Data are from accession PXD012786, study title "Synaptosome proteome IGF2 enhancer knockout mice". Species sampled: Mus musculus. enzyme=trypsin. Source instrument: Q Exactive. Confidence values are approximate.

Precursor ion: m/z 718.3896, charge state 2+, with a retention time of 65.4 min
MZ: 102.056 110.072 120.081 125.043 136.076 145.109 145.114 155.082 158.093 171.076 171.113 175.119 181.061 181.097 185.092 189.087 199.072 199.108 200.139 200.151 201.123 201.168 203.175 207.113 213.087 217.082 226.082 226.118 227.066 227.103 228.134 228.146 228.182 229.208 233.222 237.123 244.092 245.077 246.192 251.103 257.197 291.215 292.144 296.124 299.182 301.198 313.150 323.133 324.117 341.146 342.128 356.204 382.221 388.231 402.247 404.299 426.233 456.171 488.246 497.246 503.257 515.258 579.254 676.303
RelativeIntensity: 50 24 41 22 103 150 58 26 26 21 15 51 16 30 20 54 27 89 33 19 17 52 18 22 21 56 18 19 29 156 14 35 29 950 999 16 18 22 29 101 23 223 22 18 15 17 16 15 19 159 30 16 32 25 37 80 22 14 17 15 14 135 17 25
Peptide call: [iTRAQ4plex]-M[Oxidation]ATDPENIIK[iTRAQ4plex]
Match probability: 0.90
Mass error: +1.0 ppm; Bonds covered: 5 of 9; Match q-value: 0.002; Protein's organism: Mus musculus; Neutral mass: 1434.765 Da
Fragment matches: 102.056 = E immonium | 145.109 = whole tag | 291.215 = y1 | 292.144 = b1 | 299.182 = b2-64 | 404.299 = y2 | 515.258 = b4-64 | 579.254 = b4 | 676.303 = b5